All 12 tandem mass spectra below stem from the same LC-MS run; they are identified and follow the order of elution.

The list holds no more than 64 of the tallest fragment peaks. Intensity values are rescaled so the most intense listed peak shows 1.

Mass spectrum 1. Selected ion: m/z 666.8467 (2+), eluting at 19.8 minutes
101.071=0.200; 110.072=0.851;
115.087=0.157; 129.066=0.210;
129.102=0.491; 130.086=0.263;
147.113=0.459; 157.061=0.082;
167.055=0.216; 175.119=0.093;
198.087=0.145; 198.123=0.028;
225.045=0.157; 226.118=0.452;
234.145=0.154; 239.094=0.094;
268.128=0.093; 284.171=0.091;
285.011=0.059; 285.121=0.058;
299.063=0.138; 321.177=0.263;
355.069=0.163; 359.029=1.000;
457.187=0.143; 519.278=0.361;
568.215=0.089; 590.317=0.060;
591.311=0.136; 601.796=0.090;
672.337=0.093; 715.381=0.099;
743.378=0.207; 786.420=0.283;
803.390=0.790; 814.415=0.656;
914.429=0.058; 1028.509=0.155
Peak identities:
y1-18: 129.102
y1-17: 130.086
y1: 147.113
y2: 234.145
y3: 321.177
y5: 519.278
y6: 590.317
b7: 672.337
a8: 715.381
b8: 743.378
a9: 786.420
b9: 814.415
Peptide matches:
#1 SRGGNTVAAPTSSK, fairly high
Monoisotopic mass: 1331.6793 Da; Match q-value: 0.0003; Residues whose order the peaks leave open: S1-V7, P10-T11

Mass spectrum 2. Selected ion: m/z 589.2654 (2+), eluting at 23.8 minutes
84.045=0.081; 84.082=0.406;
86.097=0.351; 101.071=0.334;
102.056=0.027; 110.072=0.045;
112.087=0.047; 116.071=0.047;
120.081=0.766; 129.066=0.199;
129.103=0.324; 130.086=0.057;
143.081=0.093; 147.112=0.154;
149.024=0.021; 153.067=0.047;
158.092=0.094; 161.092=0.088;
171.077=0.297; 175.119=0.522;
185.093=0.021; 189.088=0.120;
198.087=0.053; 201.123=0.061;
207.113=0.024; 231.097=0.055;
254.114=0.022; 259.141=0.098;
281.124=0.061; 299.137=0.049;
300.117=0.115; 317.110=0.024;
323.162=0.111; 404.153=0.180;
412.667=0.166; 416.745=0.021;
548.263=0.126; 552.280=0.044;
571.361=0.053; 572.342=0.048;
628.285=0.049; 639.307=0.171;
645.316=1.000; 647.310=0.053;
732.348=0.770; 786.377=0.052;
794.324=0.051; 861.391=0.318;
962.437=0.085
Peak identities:
imm E-18: 84.045
a2: 101.071
imm E: 102.056
imm R-17: 112.087
b2: 129.066
y1-17: 158.092
int(ST-28): 161.092
int(ST-18): 171.077
y1: 175.119
int(SP): 185.093
int(ST): 189.088
b3-18: 198.087
int(TE): 231.097
b4-18: 299.137
y6^2: 323.162
y5: 548.263
y6-17: 628.285
y6: 645.316
y7: 732.348
y8: 861.391
y9: 962.437
Peptide matches:
#1 GASTESPGMNAR, high
Monoisotopic mass: 1176.5193 Da; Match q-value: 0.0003; Residues whose order the peaks leave open: G1-A2, G8-A11

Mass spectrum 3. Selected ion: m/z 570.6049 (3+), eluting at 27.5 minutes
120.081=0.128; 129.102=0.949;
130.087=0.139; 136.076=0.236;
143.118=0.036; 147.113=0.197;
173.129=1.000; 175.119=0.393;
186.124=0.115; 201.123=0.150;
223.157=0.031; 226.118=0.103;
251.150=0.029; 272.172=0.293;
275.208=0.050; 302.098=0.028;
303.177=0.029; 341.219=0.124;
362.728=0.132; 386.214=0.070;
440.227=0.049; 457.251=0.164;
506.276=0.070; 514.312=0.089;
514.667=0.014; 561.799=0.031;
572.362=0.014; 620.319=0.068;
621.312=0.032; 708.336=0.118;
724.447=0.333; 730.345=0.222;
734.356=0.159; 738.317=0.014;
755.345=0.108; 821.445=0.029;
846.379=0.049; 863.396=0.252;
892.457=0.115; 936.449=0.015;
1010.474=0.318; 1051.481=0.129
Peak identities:
y1-18: 129.102
y1-17: 130.087
y1: 147.113
a2: 173.129
b2: 201.123
y2: 275.208
y4: 506.276
y6: 708.336
y13^2: 755.345
y8: 936.449
y9: 1051.481
Peptide matches:
#1 SLSENKDDLSDC[Carbamidomethyl]AKK, high
Monoisotopic mass: 1708.7938 Da; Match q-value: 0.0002; Residues whose order the peaks leave open: S1-L2, S3-K6, D8-L9, S10-D11, C12-A13

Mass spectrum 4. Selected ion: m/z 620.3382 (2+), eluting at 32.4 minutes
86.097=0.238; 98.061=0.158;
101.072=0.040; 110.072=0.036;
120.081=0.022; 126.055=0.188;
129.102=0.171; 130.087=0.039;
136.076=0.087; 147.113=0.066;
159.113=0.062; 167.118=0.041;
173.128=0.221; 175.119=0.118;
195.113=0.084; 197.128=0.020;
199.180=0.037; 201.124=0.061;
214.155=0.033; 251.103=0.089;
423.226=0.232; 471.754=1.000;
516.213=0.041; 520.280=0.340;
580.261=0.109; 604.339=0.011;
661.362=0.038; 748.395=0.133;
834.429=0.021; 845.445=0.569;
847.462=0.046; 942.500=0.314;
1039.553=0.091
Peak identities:
imm L/I: 86.097
imm Q: 101.072
int(PP-28): 167.118
a2: 173.128
y1: 175.119
int(PP): 195.113
b2: 201.124
y8^2: 423.226
y9^2: 471.754
y10^2: 520.280
y6: 661.362
y7: 748.395
y8: 845.445
y9: 942.500
y10: 1039.553
Peptide matches:
#1 SLPPPSSQTAVR, high
Monoisotopic mass: 1238.6619 Da; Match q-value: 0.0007; Residues whose order the peaks leave open: S1-L2, S7-V11

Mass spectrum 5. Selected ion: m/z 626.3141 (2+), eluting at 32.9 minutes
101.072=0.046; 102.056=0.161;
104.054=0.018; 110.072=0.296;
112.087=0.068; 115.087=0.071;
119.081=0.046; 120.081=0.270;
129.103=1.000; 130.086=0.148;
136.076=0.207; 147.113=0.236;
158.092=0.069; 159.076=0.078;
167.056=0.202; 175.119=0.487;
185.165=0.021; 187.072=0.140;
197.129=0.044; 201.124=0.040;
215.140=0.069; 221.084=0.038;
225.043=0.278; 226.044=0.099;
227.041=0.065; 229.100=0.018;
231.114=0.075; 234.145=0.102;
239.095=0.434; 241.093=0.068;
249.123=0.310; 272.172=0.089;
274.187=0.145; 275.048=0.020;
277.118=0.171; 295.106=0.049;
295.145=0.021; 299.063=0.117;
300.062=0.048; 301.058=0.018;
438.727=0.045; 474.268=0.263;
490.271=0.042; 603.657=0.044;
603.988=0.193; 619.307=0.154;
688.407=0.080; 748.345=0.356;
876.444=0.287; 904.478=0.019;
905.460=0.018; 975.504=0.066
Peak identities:
a1: 102.056
imm R-17: 112.087
imm F: 120.081
y1-17: 158.092
y1: 175.119
a2: 249.123
y2: 274.187
b2: 277.118
y7^2: 438.727
y4: 490.271
y5: 619.307
y6: 748.345
y7: 876.444
y8: 975.504
Peptide matches:
#1 EFVKEESEVR, high
Monoisotopic mass: 1250.6143 Da; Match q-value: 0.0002; Residues whose order the peaks leave open: E1-F2, S7-E8

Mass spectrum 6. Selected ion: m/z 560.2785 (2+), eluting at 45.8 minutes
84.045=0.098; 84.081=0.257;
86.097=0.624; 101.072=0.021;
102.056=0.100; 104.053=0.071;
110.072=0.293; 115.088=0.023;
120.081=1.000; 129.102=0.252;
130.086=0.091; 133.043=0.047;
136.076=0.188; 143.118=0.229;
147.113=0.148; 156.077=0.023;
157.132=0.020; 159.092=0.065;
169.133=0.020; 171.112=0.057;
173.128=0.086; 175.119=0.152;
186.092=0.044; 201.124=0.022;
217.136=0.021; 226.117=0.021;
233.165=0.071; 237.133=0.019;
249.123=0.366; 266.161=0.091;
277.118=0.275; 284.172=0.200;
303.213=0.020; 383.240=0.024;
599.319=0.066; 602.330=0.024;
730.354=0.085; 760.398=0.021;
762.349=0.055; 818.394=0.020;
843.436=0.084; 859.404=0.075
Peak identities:
imm E-18: 84.045
imm K-17: 84.081
imm L/I: 86.097
imm E: 102.056
imm M: 104.053
imm H: 110.072
imm F: 120.081
y1-18: 129.102
y1-17: 130.086
y1: 147.113
int(VH): 237.133
a2: 249.123
y2-18: 266.161
b2: 277.118
y2: 284.172
y3: 383.240
y5: 599.319
y6: 730.354
y7: 843.436
Peptide matches:
#1 FELMSEVHK, high
Monoisotopic mass: 1118.5430 Da; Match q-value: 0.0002; Residues whose order the peaks leave open: F1-E2, S5-E6

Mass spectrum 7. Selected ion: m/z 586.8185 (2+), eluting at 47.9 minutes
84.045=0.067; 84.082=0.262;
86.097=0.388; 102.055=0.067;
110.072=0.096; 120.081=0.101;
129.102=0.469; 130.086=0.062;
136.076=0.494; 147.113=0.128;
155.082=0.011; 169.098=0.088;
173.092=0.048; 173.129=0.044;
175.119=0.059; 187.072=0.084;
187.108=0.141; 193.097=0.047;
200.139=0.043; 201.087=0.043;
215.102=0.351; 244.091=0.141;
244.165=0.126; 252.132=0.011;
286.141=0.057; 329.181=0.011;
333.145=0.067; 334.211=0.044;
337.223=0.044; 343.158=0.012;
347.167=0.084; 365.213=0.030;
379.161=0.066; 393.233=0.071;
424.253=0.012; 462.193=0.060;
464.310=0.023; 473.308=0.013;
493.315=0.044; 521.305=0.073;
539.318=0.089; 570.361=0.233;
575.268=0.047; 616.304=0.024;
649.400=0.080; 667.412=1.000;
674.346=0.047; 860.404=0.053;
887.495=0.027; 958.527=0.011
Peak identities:
imm K-17: 84.082
imm L/I: 86.097
y1-18: 129.102
y1-17: 130.086
imm Y: 136.076
y1: 147.113
int(PG): 155.082
int(DA): 187.072
a2: 187.108
b2: 215.102
int(DAG): 244.091
int(PPG): 252.132
b3: 286.141
y7^2: 334.211
b4: 343.158
int(PGIGV): 424.253
y5: 473.308
int(PPGIGV): 521.305
y6: 570.361
y7: 667.412
y9: 887.495
y10: 958.527
Peptide matches:
#1 VDAGYPPGIGVK, high
Monoisotopic mass: 1171.6237 Da; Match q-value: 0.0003; Residues whose order the peaks leave open: V1-D2, G8-V11

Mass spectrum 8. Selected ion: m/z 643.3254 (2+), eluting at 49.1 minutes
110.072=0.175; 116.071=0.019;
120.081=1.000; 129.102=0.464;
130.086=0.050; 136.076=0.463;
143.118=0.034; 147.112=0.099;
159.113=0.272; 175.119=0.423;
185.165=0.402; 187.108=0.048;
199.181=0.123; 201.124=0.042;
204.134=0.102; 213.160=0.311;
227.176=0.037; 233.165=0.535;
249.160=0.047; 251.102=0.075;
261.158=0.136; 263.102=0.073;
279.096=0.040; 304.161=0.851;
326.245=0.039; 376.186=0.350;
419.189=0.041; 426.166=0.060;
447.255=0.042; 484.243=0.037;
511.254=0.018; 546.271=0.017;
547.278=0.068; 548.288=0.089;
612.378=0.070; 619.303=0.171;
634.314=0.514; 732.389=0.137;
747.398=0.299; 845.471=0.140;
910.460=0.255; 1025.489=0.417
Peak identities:
imm F: 120.081
imm Y: 136.076
y1: 175.119
int(IS): 201.124
a2: 233.165
int(DY-28): 251.102
b2: 261.158
int(FD): 263.102
int(DY): 279.096
y2: 304.161
b3: 376.186
y3: 419.189
int(FDY): 426.166
y4: 547.278
y5: 634.314
y6: 747.398
y7: 910.460
y8: 1025.489
Peptide matches:
#1 LFDYISKDER, high
Monoisotopic mass: 1284.6350 Da; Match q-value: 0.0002; Residues whose order the peaks leave open: L1-F2

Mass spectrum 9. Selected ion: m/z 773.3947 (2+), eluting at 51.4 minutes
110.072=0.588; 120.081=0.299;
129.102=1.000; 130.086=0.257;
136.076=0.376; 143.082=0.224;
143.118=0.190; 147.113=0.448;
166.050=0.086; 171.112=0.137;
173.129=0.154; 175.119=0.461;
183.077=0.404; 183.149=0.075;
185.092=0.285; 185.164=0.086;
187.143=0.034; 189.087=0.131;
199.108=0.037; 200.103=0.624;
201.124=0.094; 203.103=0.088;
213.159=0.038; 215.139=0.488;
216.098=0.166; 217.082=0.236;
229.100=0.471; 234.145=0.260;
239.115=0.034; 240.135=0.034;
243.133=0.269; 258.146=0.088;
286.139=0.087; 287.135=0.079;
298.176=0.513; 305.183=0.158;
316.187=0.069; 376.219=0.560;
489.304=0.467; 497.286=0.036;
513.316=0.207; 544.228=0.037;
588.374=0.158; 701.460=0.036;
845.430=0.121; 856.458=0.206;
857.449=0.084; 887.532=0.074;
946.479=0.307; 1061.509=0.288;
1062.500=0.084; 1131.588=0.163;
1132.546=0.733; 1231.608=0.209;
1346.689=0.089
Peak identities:
y1-18: 129.102
y1-17: 130.086
y1: 147.113
b2-17: 183.077
b2: 200.103
y2: 234.145
b3: 287.135
y3: 305.183
y4: 376.219
y5: 489.304
y6: 588.374
y7: 701.460
y9: 887.532
y11: 1131.588
y13: 1346.689
Peptide matches:
#1 AQSQDEDALVIAASK, high
Monoisotopic mass: 1544.7682 Da; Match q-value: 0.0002; Residues whose order the peaks leave open: A1-Q2, D5-E6, D7-A8

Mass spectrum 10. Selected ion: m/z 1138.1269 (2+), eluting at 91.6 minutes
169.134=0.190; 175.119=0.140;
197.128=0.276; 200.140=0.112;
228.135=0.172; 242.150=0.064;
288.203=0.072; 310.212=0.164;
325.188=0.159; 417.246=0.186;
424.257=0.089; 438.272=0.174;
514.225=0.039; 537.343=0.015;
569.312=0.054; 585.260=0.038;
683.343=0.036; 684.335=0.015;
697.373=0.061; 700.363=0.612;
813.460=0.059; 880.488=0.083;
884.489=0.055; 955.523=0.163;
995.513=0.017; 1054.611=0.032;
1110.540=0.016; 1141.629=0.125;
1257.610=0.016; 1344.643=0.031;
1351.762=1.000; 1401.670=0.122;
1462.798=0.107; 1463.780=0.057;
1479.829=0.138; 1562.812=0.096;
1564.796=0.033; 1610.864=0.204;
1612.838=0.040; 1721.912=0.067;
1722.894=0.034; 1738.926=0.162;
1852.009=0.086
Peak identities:
int(PV-28): 169.134
y1: 175.119
int(PV): 197.128
a2: 200.140
b2: 228.135
int(IQ): 242.150
y2: 288.203
int(LPV): 310.212
b3: 325.188
y3: 417.246
b4: 424.257
int(PVIQ): 438.272
b5: 537.343
int(PVIQM): 569.312
y6-17: 683.343
int(PVIQMQ): 697.373
y6: 700.363
y7: 813.460
y8: 884.489
y9: 955.523
y11: 1141.629
y13: 1351.762
b14: 1462.798
y14: 1479.829
y15: 1610.864
y16-17: 1721.912
y16: 1738.926
y17: 1852.009
Peptide matches:
#1 NLPVIQMQPISVAAIPADELR, high
Monoisotopic mass: 2274.2406 Da; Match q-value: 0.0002; Residues whose order the peaks leave open: N1-L2, P9-I10, S11-V12, P16-D18

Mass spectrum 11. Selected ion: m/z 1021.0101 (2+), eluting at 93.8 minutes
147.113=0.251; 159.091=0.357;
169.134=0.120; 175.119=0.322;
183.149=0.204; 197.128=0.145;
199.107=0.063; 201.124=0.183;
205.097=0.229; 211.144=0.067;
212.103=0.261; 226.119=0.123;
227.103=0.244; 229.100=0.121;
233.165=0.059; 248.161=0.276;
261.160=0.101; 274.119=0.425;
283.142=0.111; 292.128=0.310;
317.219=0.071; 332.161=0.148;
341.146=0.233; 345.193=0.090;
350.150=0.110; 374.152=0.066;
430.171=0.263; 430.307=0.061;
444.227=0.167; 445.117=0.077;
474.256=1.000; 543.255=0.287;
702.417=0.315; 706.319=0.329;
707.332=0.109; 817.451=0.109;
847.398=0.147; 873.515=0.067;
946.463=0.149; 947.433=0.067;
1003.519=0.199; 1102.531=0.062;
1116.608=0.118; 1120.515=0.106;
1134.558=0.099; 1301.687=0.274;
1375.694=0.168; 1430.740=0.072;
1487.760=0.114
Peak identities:
y1: 147.113
imm W: 159.091
b2: 205.097
b3-18: 274.119
b3: 292.128
y3: 317.219
y4: 430.307
y7: 702.417
y8: 817.451
y9: 1003.519
y10: 1116.608
y12: 1301.687
y13: 1487.760
Peptide matches:
#1 FGSVYWGQLWDGSQIAVK, high
Monoisotopic mass: 2040.0105 Da; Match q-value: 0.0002; Residues whose order the peaks leave open: F1-G2, V4-Y5, G7-Q8, G12-Q14, A16-V17
Looks chimeric with: YEHLYPVMSPNEYSLFFVNC[Carbamidomethyl]VPETK (3+), giving y2 248.161, b3 430.171, y4 474.256, b4 543.255, b5 706.319, y7 847.398, y8 946.463, b9 1120.515

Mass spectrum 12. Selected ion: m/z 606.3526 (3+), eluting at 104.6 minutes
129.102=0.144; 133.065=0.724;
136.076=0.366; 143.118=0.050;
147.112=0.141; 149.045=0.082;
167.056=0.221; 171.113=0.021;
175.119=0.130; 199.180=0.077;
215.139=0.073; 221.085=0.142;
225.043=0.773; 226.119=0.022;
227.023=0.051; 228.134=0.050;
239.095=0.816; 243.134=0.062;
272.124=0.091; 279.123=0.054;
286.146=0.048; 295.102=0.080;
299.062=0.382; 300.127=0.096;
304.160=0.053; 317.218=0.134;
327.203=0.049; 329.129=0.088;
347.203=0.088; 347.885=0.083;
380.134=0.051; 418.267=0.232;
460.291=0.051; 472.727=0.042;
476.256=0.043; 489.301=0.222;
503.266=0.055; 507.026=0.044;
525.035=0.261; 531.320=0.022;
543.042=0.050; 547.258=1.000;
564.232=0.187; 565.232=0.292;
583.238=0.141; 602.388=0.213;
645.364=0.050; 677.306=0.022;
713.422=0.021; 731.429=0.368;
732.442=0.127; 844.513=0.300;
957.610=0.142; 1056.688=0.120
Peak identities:
y1-18: 129.102
imm Y: 136.076
y1: 147.112
int(GLG): 228.134
b3: 272.124
y3: 317.218
int(GLGV): 327.203
y4: 418.267
y5: 489.301
y6: 602.388
y7-18: 713.422
y7: 731.429
y8: 844.513
y9: 957.610
Peptide matches:
#1 GDVYGLGVVLLELATGLK, high
Monoisotopic mass: 1816.0346 Da; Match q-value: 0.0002; Residues whose order the peaks leave open: G1-V3, Y4-V9, G16-L17

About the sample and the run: Taxonomy: Arabidopsis thaliana. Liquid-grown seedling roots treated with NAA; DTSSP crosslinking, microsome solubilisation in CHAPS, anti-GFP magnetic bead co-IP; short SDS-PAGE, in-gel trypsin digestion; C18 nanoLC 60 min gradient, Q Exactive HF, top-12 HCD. Conditions of this sample: strain: Col-0; material: roots; treatment: naphthyl acetic acid; dose: 5 µM; time: 3 days after treatment (17 days growth); medium: 0.3x Murashige and Skoog, 1% sucrose, liquid; extract: anti-GFP co-immunoprecipitation of crosslinked microsomes. The proteins underwent trypsin digestion.